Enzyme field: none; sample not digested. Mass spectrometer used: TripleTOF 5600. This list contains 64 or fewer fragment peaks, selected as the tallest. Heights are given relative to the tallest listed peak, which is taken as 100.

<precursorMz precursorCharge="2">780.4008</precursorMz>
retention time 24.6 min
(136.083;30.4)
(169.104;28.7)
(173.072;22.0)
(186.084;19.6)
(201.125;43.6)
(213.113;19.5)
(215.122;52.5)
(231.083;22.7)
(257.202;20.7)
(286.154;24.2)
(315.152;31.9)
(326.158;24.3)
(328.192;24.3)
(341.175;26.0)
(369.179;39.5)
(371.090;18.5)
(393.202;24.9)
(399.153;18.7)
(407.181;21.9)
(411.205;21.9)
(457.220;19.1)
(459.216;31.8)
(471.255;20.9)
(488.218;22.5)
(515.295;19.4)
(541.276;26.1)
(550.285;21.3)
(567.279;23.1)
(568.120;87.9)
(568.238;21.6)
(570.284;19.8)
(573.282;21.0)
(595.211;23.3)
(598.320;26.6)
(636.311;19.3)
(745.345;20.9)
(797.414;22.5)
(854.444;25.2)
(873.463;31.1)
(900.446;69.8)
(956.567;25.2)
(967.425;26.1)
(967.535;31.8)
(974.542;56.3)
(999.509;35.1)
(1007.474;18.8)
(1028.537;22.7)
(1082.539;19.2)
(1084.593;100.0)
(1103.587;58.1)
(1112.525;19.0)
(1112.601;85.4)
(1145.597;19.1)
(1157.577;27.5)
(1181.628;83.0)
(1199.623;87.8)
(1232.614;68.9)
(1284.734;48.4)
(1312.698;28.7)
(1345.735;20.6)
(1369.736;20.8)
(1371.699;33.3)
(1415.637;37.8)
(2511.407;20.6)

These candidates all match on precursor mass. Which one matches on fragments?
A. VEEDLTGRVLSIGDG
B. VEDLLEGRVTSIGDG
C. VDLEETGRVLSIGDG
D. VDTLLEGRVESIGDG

Which one? C, VDLEETGRVLSIGDG. Count the b and y ions that match: 8 for A, 5 for B, 11 for C and 4 for D.

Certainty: confident
Fragment ions:
b3 328.192
y9 873.463
b8 900.446
y10 974.542
b9 999.509
y11 1103.587
b10 1112.601
b11-H2O 1181.628
b11 1199.623
y12 1232.614
b12 1312.698
b13 1369.736